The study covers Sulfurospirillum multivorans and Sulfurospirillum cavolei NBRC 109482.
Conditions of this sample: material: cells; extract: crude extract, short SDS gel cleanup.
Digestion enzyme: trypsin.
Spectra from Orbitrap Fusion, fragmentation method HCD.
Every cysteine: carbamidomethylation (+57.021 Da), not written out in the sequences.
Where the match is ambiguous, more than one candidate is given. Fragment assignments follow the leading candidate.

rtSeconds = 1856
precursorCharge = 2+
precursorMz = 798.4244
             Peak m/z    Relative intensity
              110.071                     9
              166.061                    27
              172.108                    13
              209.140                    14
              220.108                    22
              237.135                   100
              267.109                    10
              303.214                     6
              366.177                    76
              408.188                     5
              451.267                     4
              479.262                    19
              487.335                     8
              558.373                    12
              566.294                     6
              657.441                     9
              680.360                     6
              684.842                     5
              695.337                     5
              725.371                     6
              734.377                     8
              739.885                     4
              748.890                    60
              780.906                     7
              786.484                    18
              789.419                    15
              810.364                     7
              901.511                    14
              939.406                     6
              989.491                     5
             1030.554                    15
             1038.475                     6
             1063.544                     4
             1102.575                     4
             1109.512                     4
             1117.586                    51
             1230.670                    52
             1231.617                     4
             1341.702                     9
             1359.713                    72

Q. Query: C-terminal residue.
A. Lysine (K).

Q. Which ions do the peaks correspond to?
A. 303.214 = y2 +RK, 487.335 = y4 +AI, 558.373 = y5 +A, 657.441 = y6 +V, 786.484 = y7 +E, 901.511 = y8 +D, 1030.554 = y9 +E, 1117.586 = y10 +S, 1230.670 = y11 +L, 1359.713 = y12 +E, 680.360 = y12^2, 748.890 = y13^2 +H, 237.135 = b2 +VH, 366.177 = b3 +E, 479.262 = b4 +L, 566.294 = b5 +S, 695.337 = b6 +E, 810.364 = b7 +D, 939.406 = b8 +E, 1038.475 = b9 +V, 1109.512 = b10 +A, 725.371 = b13^2 +AIR, 1341.702 = y12-H2O, 739.885 = y13-H2O^2, 209.140 = a2, 451.267 = a4, 789.419 = precursor-H2O^2, 267.109 = internal HE, 110.071 = imm H

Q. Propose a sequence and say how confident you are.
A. VHELSEDEVAAIRK
Est. probability: 99%
Close rivals: none found